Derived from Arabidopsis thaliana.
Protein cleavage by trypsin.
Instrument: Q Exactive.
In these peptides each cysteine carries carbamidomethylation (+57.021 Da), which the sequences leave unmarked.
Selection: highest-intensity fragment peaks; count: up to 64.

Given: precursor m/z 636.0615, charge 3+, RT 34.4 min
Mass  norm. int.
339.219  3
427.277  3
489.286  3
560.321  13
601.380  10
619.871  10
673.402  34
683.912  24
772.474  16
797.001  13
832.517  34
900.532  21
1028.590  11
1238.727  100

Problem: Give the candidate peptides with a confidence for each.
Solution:
  NKALIKPLQQVLANSLR, probability 99%

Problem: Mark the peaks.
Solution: y11+ at 1238.727 | y15++ at 832.517 | y6+ at 673.402 | y12++ at 683.912 | y8+ at 900.532 | y7+ at 772.474 | y5+ at 560.321 | y14++ at 797.001 | y9+ at 1028.590 | y11++ at 619.871 | b4+ at 427.277 | y4+ at 489.286